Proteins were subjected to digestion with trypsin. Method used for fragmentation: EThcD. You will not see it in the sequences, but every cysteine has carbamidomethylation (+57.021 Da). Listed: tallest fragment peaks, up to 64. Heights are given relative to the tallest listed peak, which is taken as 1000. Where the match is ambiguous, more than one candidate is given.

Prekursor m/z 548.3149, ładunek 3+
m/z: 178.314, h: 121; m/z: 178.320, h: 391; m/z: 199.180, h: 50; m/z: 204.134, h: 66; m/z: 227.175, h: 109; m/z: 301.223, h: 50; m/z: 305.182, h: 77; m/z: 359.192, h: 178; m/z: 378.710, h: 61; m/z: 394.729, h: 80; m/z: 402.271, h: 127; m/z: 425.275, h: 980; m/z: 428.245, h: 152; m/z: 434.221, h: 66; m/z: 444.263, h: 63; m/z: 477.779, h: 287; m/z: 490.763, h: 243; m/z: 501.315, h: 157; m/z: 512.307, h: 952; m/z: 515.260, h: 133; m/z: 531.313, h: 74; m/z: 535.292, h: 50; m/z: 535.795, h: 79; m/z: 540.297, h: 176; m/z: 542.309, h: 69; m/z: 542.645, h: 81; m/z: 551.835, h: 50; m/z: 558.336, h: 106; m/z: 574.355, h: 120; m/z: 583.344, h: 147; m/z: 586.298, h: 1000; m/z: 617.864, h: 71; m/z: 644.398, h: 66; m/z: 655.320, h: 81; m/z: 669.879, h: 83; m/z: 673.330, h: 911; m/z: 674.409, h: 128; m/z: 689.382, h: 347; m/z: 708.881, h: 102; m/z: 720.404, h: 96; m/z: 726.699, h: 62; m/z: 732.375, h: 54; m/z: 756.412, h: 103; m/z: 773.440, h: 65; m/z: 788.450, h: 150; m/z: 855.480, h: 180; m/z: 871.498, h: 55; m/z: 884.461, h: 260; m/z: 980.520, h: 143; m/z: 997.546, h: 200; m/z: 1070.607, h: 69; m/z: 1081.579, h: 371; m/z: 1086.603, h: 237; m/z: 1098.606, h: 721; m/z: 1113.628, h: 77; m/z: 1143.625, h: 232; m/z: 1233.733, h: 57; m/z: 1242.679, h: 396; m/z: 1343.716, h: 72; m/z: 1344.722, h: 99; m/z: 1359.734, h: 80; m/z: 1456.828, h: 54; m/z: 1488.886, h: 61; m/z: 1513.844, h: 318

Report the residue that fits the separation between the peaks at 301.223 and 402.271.
The residue mass of threonine (T) is 101.048, which matches the gap of 101.048.

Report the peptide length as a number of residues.
Residues: 16.

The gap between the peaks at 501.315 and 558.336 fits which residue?
The spacing of 57.021 matches glycine (G), whose residue mass is 57.021.

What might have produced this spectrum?
LIGTELEVVDGVLTGK
Chance of being right: 0.99

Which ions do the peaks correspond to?
204.134: y2
305.182: y3
574.355: y6
689.382: y7
788.450: y8
394.729: y8++
444.263: y9++
1359.734: y13
708.881: y14++
501.315: z5
558.336: z6
871.498: z9
1113.628: z11
1343.716: z13
227.175: b2
756.412: b7
855.480: b8
301.223: c3
402.271: c4
531.313: c5
644.398: c6
773.440: c7
1086.603: c10
1143.625: c11
1456.828: c14
1513.844: c15
1344.722: z13+H
199.180: a2
542.309: precursor-H2O+++
542.645: precursor-H2O+++ M+1

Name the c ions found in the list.
c3, c4, c5, c6, c7, c10, c11, c14 and c15.

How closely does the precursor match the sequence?
We calculate m/z 548.3136, so the error is +2.4 ppm.

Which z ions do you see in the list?
z5, z6, z9, z11 and z13.